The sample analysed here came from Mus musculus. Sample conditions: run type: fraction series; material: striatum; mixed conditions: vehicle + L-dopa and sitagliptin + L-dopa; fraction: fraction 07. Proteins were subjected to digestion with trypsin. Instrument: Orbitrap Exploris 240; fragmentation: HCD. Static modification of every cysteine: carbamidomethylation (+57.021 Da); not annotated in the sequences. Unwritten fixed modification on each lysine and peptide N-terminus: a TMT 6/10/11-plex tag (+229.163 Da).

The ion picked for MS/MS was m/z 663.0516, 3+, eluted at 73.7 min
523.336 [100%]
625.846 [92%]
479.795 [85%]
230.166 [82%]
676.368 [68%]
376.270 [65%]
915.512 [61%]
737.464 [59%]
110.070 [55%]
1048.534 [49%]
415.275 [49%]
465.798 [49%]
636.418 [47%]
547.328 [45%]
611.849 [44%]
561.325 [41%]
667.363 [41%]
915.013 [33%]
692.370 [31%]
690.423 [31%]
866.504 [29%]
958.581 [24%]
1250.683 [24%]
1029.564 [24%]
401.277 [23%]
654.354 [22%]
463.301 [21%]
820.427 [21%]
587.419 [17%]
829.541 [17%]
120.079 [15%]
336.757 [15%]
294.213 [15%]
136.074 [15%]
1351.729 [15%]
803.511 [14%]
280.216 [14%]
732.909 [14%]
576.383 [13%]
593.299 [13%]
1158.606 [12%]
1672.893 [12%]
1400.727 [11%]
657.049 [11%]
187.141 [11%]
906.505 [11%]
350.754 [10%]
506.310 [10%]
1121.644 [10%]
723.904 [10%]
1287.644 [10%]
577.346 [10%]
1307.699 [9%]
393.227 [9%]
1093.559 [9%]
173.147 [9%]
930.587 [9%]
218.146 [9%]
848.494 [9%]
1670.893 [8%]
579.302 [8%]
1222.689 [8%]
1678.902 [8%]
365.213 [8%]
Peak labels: 376.270 is y1; 523.336 is y2; 636.418 is y3; 737.464 is y4; 866.504 is y5; 1029.564 is y6; 1158.606 is y7; 1287.644 is y8; 1400.727 is y9; 587.419 is b1; 294.213 is b1²⁺; 350.754 is b2²⁺; 829.541 is b3; 415.275 is b3²⁺; 958.581 is b4; 479.795 is b4²⁺; 1121.644 is b5; 561.325 is b5²⁺; 1250.683 is b6; 625.846 is b6²⁺; 1351.729 is b7; 676.368 is b7²⁺; 732.909 is b8²⁺; 506.310 is y2-NH3; 848.494 is y5-H2O; 667.363 is b7-H2O²⁺; 723.904 is b8-H2O²⁺; 930.587 is a4; 1222.689 is a6; 657.049 is precursor-H2O³⁺; 120.079 is immonium F; 136.074 is immonium Y; 230.166 is whole tag
Candidates, best first: {"KLEEYETLFK": 0.99}
Modified residues: only the fixed ones
Chemical formula: C85[13C]12H154N15[15N]3O25
Bonds covered: 9 of 9
Taxon: Mus musculus
Precursor neutral mass: 1986.133 Da
Order not fixed by the main ion series: none